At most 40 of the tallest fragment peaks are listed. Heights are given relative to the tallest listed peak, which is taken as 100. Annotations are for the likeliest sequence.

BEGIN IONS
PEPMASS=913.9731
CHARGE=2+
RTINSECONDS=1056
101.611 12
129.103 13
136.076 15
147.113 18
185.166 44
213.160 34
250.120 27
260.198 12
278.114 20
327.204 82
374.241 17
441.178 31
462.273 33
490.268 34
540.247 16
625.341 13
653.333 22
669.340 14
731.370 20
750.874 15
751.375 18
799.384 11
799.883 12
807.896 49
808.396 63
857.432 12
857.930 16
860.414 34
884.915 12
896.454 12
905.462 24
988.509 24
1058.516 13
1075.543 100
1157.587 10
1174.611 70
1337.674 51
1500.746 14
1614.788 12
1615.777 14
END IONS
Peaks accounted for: y1 +K at 147.11, y2 +L at 260.20, y3 +N at 374.24, y6 +NNE at 731.37, y7 +E at 860.41, y8 +K at 988.51, y9 +S at 1075.54, y10 +V at 1174.61, y11 +Y at 1337.67, y11(2+) at 669.34, y12 +Y at 1500.75, y12(2+) at 750.87, y13 +N at 1614.79, y13(2+) at 807.90, y14(2+) +V at 857.43, b2 +LV at 213.16, b3 +N at 327.20, b4 +Y at 490.27, b5 +Y at 653.33, y1-H2O at 129.10, y9-NH3 at 1058.52, y10-NH3 at 1157.59, y13-NH3(2+) at 799.38, a2 at 185.17, a4 at 462.27, a5 at 625.34, p-NH3(2+) at 905.46, internal NY-CO at 250.12, internal NY at 278.11, internal NYY at 441.18, internal VNYY at 540.25, imm. Y at 136.08, y12(2+) 13C at 751.38, y13-NH3(2+) 13C at 799.88, y13(2+) 13C at 808.40, y14(2+) 13C at 857.93
Peptide matches:
1. LVNYYVSKENNENLK, 0.99
Mods: none | Calculated mass: 1825.9210 Da | Precursor mass error: +5.8 ppm | Source protein: Orotate phosphoribosyltransferase (pyrE, Q6LX60) | Organism: Methanococcus maripaludis | Measured neutral mass: 1825.932 Da | Order taken from the database: N10-E12

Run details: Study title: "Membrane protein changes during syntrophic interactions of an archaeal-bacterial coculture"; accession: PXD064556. The study covers Nitratidesulfovibrio vulgaris str. Hildenborough and Methanococcus maripaludis S2. Sample conditions: material: whole cells; medium: CCMA medium, anaerobic, 37 °C; time: stationary phase. Enzymatic digestion was performed using trypsin. Acquisition: HCD on Orbitrap Exploris 480.